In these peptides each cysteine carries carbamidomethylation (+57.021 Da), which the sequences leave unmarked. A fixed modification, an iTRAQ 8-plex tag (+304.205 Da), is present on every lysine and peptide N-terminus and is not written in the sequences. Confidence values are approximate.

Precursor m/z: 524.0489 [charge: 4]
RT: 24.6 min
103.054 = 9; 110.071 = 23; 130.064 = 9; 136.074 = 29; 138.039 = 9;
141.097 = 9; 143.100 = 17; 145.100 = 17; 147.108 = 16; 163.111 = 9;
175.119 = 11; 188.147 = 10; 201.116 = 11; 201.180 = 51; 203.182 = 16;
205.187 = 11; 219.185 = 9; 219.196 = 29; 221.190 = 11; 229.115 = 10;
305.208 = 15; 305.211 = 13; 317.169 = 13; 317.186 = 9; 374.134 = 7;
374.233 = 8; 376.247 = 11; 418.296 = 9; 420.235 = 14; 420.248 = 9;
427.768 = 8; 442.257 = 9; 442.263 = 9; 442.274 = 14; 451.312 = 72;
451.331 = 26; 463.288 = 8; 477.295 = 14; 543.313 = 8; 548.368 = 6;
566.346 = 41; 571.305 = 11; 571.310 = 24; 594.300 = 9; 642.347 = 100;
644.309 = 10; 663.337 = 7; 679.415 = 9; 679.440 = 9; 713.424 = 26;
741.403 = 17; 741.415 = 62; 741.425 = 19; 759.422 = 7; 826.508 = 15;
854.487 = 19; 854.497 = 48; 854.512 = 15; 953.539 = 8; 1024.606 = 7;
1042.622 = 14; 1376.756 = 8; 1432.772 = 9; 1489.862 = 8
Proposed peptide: HEAVLVAQFDLDK (0.99)
Modifications: only the fixed ones
Share of listed intensity explained: 43%
Backbone bonds with an ion: 10 of 12
Residues whose order the peaks leave open: Q8-D10
Marked peaks:
103.054 = 9 n/a; 110.071 = 23 H immonium; 130.064 = 9 n/a; 136.074 = 29 n/a; 138.039 = 9 n/a;
141.097 = 9 n/a; 143.100 = 17 n/a; 145.100 = 17 n/a; 147.108 = 16 n/a; 163.111 = 9 n/a;
175.119 = 11 n/a; 188.147 = 10 n/a; 201.116 = 11 n/a; 201.180 = 51 n/a; 203.182 = 16 n/a;
205.187 = 11 n/a; 219.185 = 9 n/a; 219.196 = 29 n/a; 221.190 = 11 n/a; 229.115 = 10 n/a;
305.208 = 15 n/a; 305.211 = 13 tag ion; 317.169 = 13 n/a; 317.186 = 9 n/a; 374.134 = 7 n/a;
374.233 = 8 n/a; 376.247 = 11 n/a; 418.296 = 9 n/a; 420.235 = 14 n/a; 420.248 = 9 n/a;
427.768 = 8 n/a; 442.257 = 9 n/a; 442.263 = 9 n/a; 442.274 = 14 b1; 451.312 = 72 y1;
451.331 = 26 n/a; 463.288 = 8 n/a; 477.295 = 14 b6 2+; 543.313 = 8 a2; 548.368 = 6 n/a;
566.346 = 41 y2; 571.305 = 11 n/a; 571.310 = 24 b2; 594.300 = 9 n/a; 642.347 = 100 b3;
644.309 = 10 n/a; 663.337 = 7 n/a; 679.415 = 9 n/a; 679.440 = 9 y3; 713.424 = 26 a4;
741.403 = 17 n/a; 741.415 = 62 b4; 741.425 = 19 n/a; 759.422 = 7 n/a; 826.508 = 15 a5;
854.487 = 19 n/a; 854.497 = 48 b5; 854.512 = 15 n/a; 953.539 = 8 n/a; 1024.606 = 7 b7;
1042.622 = 14 n/a; 1376.756 = 8 n/a; 1432.772 = 9 n/a; 1489.862 = 8 n/a

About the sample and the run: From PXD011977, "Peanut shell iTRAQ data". Sample from Arachis hypogaea. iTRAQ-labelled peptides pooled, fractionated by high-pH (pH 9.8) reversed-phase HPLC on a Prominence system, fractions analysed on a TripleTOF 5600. Conditions of this sample: run type: fraction series; material: shell; extract: high-pH reversed-phase peptide fraction; itraq channels: mixed treatment conditions. Protein cleavage by trypsin. The instrument was TripleTOF 5600.